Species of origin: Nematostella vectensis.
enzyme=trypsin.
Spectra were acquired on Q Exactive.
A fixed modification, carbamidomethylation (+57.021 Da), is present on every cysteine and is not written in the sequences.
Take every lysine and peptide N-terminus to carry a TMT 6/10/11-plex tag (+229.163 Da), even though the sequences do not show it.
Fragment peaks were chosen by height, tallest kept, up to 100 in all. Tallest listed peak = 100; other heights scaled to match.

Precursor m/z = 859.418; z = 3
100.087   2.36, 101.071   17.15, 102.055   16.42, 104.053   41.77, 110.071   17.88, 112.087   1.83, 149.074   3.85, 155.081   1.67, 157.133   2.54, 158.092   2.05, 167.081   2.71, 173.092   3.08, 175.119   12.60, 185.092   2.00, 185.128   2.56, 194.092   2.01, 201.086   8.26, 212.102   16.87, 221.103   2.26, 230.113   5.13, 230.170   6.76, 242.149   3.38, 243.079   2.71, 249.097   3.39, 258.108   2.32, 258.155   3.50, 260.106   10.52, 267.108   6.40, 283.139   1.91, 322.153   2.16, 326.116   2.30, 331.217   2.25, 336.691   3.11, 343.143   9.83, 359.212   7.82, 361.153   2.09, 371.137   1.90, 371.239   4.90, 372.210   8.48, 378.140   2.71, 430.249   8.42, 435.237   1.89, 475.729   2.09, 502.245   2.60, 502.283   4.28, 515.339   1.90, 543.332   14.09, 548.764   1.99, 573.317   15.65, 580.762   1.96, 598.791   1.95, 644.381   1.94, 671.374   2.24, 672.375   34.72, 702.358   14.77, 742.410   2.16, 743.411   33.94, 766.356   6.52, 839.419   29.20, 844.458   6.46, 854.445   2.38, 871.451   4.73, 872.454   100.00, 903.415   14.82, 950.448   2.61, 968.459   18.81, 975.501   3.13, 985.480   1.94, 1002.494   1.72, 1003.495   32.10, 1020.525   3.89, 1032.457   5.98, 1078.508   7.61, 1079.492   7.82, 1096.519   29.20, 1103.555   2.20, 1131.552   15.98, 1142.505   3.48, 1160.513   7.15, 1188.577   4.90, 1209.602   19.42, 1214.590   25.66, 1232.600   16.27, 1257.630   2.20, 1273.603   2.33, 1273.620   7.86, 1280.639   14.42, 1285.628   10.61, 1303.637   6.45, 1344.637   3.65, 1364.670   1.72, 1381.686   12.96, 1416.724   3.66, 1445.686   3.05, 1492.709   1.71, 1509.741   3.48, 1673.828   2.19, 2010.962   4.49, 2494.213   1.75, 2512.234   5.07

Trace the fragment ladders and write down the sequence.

Neutral precursor mass: 2575.232 Da, from m/z 859.418 at charge 3+.

Reading the y ions from the C-terminus, with water plus a proton (19.018) as the start:
y1 175.119: +156.101 = R
y2 322.153: +147.034 = M(+15.99)
y3 435.237: +113.084 = L/I
y? 766.356: +331.119 = a gap, left open
y? 903.415: +137.059 = H
y? 1032.457: +129.042 = E
y? 1160.513: +128.056 = Q
y? 1273.603: +113.090 = L/I
y? 1344.637: +71.034 = A
y? 1445.686: +101.049 = T
Taking the last y ion from MH+ leaves 1130.55 = a gap, left open

b ions in order from the N-terminus, measured from a proton (1.007):
b1 359.212: +358.205 = E with the terminal +229.16
b2 430.249: +71.037 = A
b3 543.332: +113.083 = L/I
b4 672.375: +129.043 = E
b5 743.411: +71.036 = A
b6 872.454: +129.043 = E
b7 1003.495: +131.041 = M
b8 1131.552: +128.057 = Q
b9 1232.600: +101.048 = T
b10 1303.637: +71.037 = A
b11 1416.724: +113.087 = L/I
b13 1673.828: +257.104 = a gap consistent with A + W, or E + Q
b? 2010.962: +337.134 = a gap, left open

From b 2010.962, y 766.356 and the neutral mass: 200.07 = a gap consistent with A + E
From b 2010.962, y 435.237 and the neutral mass: 131.05 = M

Putting the steps together: EALEAEMQTALQEH(200.07 Da)MLM[+15.9949]R. This is not a full sequence. Any L could be I.

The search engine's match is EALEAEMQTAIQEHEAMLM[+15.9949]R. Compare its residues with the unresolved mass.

200.07 = EA (calculated 200.080)
The whole peptide comes to 2575.228 Da, against 2575.232 measured.

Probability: 0.95
Identified fragments: imm. Q (101.071) | imm. E (102.055) | imm. M (104.053) | imm. H (110.071) | imm. R-NH3 (112.087) | internal TA-H2O (155.081) | internal AL-CO (157.133) | y1-NH3+ (158.092) | internal TA (173.092) | y1+ (175.119) | internal AL (185.128) | internal EA (201.086) | internal QT-H2O (212.102) | internal QT (230.113) | whole tag (230.170) | internal IQ (242.149) | internal EH-H2O (249.097) | internal QE (258.108) | y2-CH4SO+ (258.155) | internal MQ (260.106) | internal EH (267.108) | y2+ (322.153) | a1+ (331.217) | internal MQT-H2O (343.143) | b1+ (359.212) | internal MQT (361.153) | y3-CH4SO+ (371.239) | b2+ (430.249) | y3+ (435.237) | y4-CH4SO+ (502.283) | a3+ (515.339) | b3+ (543.332) | y9-CH4SO++ (548.764) | y5-CH4SO+ (573.317) | y9++ (580.762) | a4+ (644.381) | b4+ (672.375) | y6-CH4SO+ (702.358) | b5+ (743.411) | y6+ (766.356) | y7-CH4SO+ (839.419) | a6+ (844.458) | b6-H2O+ (854.445) | b6+ (872.454) | y7+ (903.415) | y8-CH4SO+ (968.459) | a7+ (975.501) | b7-H2O+ (985.480) | b7+ (1003.495) | y8+ (1032.457) | y9-CH4SO+ (1096.519) | a8+ (1103.555) | b8+ (1131.552) | y9-H2O+ (1142.505) | y9+ (1160.513) | y10-CH4SO+ (1209.602) | b9-H2O+ (1214.590) | b9+ (1232.600) | y10+ (1273.603) | y11-CH4SO+ (1280.639) | b10-H2O+ (1285.628) | b10+ (1303.637) | y11+ (1344.637) | y12-CH4SO+ (1381.686) | b11+ (1416.724) | y12+ (1445.686) | y13-CH4SO+ (1509.741) | b13+ (1673.828) | b16+ (2010.962)